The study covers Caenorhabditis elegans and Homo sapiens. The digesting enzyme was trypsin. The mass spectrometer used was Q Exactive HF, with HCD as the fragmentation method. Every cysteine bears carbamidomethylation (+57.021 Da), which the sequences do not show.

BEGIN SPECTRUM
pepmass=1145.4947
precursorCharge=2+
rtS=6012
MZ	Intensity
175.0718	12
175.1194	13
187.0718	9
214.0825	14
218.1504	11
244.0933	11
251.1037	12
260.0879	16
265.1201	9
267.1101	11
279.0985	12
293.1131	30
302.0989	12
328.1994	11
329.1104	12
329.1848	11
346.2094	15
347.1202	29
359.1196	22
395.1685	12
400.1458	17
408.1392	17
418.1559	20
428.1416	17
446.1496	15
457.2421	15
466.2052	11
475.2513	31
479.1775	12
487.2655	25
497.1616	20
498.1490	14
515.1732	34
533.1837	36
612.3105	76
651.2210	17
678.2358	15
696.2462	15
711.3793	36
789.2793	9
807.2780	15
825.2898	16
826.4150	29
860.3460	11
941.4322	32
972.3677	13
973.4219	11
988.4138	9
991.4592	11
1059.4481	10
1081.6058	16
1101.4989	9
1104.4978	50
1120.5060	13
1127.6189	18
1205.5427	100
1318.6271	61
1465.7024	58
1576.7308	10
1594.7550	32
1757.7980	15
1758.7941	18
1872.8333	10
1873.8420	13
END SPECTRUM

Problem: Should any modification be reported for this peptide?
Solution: No.

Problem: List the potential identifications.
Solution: SSGDADYEFLTYDDVHEQAK
Match confidence: 99%

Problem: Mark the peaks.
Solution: 218.1504 y2, 346.2094 y3, 475.2513 y4, 612.3105 y5, 711.3793 y6, 826.4150 y7, 941.4322 y8, 1104.4978 y9, 1205.5427 y10, 1318.6271 y11, 1465.7024 y12, 1594.7550 y13, 1757.7980 y14, 1872.8333 y15, 175.0718 b2, 347.1202 b4, 418.1559 b5, 533.1837 b6, 696.2462 b7, 825.2898 b8, 972.3677 b9, 328.1994 y3-18, 329.1848 y3-17, 457.2421 y4-18, 1576.7308 y13-18, 214.0825 b3-18, 329.1104 b4-18, 400.1458 b5-18, 515.1732 b6-18, 678.2358 b7-18, 807.2780 b8-18, 187.0718 DA internal, 244.0933 GDA internal, 251.1037 DY-28 internal, 260.0879 SGD internal, 265.1201 TY internal, 267.1101 HE internal, 279.0985 DY internal, 293.1131 YE internal, 302.0989 DAD internal, 359.1196 GDAD internal, 395.1685 HEQ internal, 408.1392 DYE internal, 466.2052 HEQA internal, 479.1775 ADYE internal, 1758.7941 y14 M+1, 1873.8420 y15 M+1

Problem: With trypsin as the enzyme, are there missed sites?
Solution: No site was missed.

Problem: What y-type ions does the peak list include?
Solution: y2, y3, y4, y5, y6, y7, y8, y9, y10, y11, y12, y13, y14 and y15.

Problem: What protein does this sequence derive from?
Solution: Long-chain-fatty-acid--CoA ligase (acs-5, Q9XWD1, Caenorhabditis elegans), residues 96 to 115.

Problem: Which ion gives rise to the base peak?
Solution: The identity of the m/z 1205.5427 peak is y10: the last 10 residues (TYDDVHEQAK), charge 1+.